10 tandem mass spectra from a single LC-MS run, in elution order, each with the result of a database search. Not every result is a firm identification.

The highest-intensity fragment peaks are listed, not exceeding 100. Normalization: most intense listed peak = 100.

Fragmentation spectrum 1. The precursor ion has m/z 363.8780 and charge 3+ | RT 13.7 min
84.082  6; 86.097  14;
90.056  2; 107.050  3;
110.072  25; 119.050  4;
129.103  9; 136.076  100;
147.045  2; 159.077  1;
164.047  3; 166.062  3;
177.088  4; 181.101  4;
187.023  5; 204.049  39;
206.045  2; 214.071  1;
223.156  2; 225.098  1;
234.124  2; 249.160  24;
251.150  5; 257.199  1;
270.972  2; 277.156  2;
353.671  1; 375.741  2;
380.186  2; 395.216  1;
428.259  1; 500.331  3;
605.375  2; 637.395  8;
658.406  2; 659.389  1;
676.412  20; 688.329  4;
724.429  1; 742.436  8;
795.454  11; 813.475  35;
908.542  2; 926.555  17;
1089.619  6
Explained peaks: 90.06 [y1] | 177.09 [y2] | 676.41 [y6] | 813.48 [y7] | 926.56 [y8] | 277.16 [b2] | 159.08 [y2-H2O] | 658.41 [y6-H2O] | 659.39 [y6-NH3] | 795.45 [y7-H2O] | 908.54 [y8-H2O] | 249.16 [a2] | 1089.62 [p] | 223.16 [internal LH-CO] | 225.10 [internal HS] | 251.15 [internal LH] | 257.20 [internal KK] | 500.33 [internal SRKK] | 84.08 [imm(K-NH3)] | 86.10 [imm(L/I)] | 110.07 [imm(H)] | 136.08 [imm(Y)]
Proposed sequence: YLHSRKKSA - 0.95

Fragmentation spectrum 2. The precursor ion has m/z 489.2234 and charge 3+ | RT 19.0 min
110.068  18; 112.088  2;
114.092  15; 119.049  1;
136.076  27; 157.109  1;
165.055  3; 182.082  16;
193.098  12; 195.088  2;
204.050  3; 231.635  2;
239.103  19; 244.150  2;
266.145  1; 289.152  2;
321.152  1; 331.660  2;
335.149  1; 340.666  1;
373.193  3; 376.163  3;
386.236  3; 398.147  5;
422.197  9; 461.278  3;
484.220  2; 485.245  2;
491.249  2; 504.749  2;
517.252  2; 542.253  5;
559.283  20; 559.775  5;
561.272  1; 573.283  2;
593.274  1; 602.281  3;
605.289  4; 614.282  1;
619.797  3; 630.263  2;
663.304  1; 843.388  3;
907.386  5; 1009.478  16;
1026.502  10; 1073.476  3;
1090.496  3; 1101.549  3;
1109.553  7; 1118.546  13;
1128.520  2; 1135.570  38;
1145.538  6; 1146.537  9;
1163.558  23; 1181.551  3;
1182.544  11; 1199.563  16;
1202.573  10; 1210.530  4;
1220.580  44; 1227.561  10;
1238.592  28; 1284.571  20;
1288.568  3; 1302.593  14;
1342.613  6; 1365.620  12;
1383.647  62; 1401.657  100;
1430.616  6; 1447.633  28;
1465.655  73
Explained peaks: 182.08 [y1] | 239.10 [y2] | 376.16 [y3] | 907.39 [y9] | 559.28 [b4] | 517.25 [b9++] | 1090.50 [b10] | 1227.56 [b11] | 614.28 [b11++] | 1284.57 [b12] | 630.26 [y7-CH4SO] | 843.39 [y9-CH4SO] | 542.25 [b4-NH3] | 1026.50 [b10-CH4SO] | 1073.48 [b10-NH3] | 1163.56 [b11-CH4SO] | 1210.53 [b11-NH3] | 605.29 [b11-H2O++] | 1220.58 [b12-CH4SO] | 1199.56 [a11] | 1465.66 [p] | 112.09 [imm(R-NH3)] | 136.08 [imm(Y)]
Proposed sequence: RMRDGRGM[Oxidation]GGHGY - 0.90

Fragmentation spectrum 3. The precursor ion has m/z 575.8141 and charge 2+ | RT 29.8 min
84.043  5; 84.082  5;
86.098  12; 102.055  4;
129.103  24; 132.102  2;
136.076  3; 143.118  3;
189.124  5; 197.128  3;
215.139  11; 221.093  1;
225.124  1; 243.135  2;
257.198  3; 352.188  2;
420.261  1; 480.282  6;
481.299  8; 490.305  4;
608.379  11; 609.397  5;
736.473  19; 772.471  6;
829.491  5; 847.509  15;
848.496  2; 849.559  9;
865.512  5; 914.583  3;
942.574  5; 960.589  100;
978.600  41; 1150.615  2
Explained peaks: none made
Proposed sequence: unknown

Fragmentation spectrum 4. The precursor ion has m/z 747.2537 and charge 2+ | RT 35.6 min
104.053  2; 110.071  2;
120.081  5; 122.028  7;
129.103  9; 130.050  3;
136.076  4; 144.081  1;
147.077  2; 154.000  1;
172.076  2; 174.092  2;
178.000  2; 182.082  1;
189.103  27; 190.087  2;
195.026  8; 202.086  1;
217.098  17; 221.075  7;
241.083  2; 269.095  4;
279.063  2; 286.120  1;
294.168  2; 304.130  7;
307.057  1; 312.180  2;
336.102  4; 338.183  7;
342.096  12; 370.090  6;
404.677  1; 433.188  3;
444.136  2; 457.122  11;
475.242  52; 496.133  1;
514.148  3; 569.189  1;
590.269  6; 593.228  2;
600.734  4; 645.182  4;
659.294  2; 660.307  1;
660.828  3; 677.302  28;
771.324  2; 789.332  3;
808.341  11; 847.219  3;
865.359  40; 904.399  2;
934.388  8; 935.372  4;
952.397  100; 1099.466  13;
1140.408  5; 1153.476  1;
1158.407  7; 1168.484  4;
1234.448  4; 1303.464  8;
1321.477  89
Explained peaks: none made
Proposed sequence: none found

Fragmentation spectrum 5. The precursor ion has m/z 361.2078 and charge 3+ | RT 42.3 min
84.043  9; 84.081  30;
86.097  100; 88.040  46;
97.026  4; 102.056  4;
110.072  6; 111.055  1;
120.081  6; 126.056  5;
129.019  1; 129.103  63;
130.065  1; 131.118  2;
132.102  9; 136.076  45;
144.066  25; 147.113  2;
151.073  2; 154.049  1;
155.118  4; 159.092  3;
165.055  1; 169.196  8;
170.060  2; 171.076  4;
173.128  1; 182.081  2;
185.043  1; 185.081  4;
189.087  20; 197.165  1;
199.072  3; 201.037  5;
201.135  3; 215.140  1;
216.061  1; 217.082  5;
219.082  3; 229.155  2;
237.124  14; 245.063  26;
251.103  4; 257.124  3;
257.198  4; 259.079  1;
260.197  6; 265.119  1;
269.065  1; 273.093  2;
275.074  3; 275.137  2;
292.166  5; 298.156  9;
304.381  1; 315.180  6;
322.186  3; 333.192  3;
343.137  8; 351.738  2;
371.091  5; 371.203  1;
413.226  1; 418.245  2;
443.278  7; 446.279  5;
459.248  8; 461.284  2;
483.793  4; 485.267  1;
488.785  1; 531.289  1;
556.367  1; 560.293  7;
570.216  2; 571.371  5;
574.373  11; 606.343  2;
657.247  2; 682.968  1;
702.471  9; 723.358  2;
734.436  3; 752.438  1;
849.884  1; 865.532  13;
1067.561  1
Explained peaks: 132.10 [y1] | 260.20 [y2] | 446.28 [y3] | 574.37 [y4] | 702.47 [y5] | 351.74 [y5++] | 865.53 [y6] | 483.79 [y7++] | 217.08 [b2] | 199.07 [b2-H2O] | 88.04 [a1] | 189.09 [a2] | 237.12 [internal TY-CO] | 257.20 [internal KK] | 265.12 [internal TY] | 292.17 [internal YK] | 315.18 [internal KW] | 443.28 [internal KKW] | 571.37 [internal KKWK] | 606.34 [internal YKKW] | 84.08 [imm(K-NH3)] | 86.10 [imm(L/I)] | 136.08 [imm(Y)] | 159.09 [imm(W)]
Proposed sequence: DTYKKWKL - 0.99

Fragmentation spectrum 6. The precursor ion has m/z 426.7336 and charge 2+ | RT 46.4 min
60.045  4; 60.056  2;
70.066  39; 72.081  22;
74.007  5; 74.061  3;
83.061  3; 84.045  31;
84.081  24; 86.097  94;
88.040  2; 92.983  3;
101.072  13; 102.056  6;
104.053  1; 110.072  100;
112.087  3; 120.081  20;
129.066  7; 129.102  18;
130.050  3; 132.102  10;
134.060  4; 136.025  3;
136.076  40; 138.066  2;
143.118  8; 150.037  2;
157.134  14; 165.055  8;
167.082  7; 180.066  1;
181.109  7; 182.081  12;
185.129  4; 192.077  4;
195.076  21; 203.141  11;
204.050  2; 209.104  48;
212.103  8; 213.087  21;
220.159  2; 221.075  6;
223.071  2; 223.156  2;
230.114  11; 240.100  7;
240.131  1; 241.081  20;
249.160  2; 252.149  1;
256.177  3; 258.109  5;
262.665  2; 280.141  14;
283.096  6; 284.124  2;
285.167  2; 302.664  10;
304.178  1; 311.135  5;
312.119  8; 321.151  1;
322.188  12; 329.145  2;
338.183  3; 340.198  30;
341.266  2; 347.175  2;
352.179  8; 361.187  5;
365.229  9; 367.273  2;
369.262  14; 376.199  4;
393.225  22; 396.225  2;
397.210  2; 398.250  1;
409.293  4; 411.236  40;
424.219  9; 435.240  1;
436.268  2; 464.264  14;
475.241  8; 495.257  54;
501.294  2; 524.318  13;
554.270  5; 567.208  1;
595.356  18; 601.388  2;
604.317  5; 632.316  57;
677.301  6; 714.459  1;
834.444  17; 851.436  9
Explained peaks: 132.10 [y1] | 203.14 [y2] | 340.20 [y3] | 411.24 [y4] | 524.32 [y5] | 262.67 [y5++] | 595.36 [y6] | 258.11 [b2] | 329.15 [b3] | 361.19 [b7++] | 185.13 [y2-H2O] | 322.19 [y3-H2O] | 393.23 [y4-H2O] | 240.10 [b2-H2O] | 241.08 [b2-NH3] | 311.14 [b3-H2O] | 312.12 [b3-NH3] | 424.22 [b4-H2O] | 495.26 [b5-H2O] | 632.32 [b6-H2O] | 352.18 [b7-H2O++] | 101.07 [a1] | 230.11 [a2] | 181.11 [internal AH-CO] | 209.10 [internal AH] | 280.14 [internal AHA] | 84.05 [imm(E-H2O)] | 86.10 [imm(L/I)] | 102.06 [imm(E)] | 110.07 [imm(H)]
Proposed sequence: QEALAHAL - 0.95

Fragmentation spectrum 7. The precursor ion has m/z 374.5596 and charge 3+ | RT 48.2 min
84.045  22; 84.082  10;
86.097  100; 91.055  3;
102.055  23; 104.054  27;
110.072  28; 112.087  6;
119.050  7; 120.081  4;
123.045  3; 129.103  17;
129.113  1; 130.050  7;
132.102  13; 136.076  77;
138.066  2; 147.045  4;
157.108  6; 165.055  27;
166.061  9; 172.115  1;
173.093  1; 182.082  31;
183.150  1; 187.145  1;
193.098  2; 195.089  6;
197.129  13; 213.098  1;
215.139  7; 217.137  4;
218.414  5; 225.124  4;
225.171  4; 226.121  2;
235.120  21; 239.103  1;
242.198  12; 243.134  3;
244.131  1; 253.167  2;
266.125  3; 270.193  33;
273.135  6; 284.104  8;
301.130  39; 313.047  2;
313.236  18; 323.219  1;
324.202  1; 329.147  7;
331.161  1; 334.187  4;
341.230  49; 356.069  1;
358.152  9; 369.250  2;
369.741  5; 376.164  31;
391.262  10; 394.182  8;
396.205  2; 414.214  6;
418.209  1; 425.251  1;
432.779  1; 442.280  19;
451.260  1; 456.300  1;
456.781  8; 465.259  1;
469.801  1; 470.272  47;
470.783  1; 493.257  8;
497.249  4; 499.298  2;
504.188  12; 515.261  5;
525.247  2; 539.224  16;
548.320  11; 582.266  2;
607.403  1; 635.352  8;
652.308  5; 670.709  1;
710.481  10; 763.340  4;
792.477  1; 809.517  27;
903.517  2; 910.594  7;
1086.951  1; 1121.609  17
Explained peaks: none made
Proposed sequence: unknown

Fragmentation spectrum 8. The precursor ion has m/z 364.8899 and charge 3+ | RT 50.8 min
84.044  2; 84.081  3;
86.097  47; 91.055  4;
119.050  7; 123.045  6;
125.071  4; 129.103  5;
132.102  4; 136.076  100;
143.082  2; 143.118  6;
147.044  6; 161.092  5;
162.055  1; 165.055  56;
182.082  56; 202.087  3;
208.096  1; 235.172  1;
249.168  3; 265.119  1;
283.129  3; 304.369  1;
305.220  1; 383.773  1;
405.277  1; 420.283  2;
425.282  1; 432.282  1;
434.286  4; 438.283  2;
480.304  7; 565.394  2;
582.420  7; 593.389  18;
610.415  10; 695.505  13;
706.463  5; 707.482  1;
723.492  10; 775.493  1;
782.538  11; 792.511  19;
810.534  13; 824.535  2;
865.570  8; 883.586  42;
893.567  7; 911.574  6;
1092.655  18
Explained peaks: 182.08 [y1] | 283.13 [y2] | 249.17 [b4++] | 610.42 [b5] | 723.49 [b6] | 810.53 [b7] | 911.57 [b8] | 265.12 [y2-H2O] | 480.30 [b4-NH3] | 593.39 [b5-NH3] | 706.46 [b6-NH3] | 792.51 [b7-H2O] | 893.57 [b8-H2O] | 582.42 [a5] | 695.51 [a6] | 782.54 [a7] | 883.59 [a8] | 1092.66 [p] | 86.10 [imm(L/I)] | 136.08 [imm(Y)]
Proposed sequence: RIRAILSTY - 0.99

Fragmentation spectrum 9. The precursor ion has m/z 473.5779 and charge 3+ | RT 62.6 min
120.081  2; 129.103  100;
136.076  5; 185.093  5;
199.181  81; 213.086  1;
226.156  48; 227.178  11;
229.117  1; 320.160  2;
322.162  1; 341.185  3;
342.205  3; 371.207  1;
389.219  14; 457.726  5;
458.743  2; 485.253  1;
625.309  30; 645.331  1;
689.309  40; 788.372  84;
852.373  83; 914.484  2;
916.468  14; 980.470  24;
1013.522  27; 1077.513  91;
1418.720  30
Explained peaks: none made
Proposed sequence: no confident match

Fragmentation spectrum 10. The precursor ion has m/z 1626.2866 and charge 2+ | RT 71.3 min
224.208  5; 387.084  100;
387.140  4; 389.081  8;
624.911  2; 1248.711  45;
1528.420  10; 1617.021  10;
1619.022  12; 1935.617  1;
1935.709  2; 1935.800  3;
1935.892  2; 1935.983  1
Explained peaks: none made
Proposed sequence: no peptide assigned

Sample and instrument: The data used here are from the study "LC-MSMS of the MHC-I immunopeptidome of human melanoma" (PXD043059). The material is from Homo sapiens. The sample: extract: MHC class I immunoprecipitated peptides. These are peptides measured without any protease digest. What were the spectra measured on? orbitrap.